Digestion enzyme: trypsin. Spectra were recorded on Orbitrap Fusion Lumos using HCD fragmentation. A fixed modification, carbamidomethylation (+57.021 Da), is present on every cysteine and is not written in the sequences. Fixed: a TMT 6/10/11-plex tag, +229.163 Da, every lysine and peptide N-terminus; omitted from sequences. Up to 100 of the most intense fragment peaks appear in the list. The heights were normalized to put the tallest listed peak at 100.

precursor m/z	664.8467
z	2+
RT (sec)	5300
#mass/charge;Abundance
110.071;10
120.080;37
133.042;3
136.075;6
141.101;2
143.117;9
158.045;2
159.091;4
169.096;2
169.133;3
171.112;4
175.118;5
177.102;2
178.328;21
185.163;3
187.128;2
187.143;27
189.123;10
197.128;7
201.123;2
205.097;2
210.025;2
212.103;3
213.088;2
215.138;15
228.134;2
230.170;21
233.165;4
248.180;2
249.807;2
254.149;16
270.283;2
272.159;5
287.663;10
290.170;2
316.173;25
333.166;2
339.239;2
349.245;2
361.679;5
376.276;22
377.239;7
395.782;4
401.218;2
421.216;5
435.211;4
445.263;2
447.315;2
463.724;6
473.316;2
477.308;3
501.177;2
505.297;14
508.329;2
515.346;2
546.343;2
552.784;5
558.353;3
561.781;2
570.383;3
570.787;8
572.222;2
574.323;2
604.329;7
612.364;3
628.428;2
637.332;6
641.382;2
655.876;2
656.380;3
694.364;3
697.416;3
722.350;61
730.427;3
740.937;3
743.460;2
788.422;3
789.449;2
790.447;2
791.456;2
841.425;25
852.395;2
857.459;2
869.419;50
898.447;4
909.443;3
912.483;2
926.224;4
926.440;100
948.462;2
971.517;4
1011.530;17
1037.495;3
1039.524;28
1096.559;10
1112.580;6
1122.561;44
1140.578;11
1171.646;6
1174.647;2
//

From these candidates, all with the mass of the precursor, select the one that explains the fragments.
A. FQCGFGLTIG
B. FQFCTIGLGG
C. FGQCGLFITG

The answer is A.

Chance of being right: 0.99
Fragment ions: 189.123 [y2], 290.170 [y3], 377.239 [b1], 505.297 [b2], 722.350 [b4], 869.419 [b5], 926.440 [b6], 1039.524 [b7], 1140.578 [b8], 171.112 [y2-H2O], 272.159 [y3-H2O], 852.395 [b5-NH3], 1122.561 [b8-H2O], 349.245 [a1], 477.308 [a2], 637.332 [a3], 841.425 [a5], 898.447 [a6], 1011.530 [a7], 1112.580 [a8], 177.102 [internal GF-CO], 187.143 [internal LT-CO], 197.128 [internal LT-H2O], 205.097 [internal GF], 215.138 [internal LT], 120.080 [immonium F], 133.042 [immonium C(cam)], 230.170 [tag ion]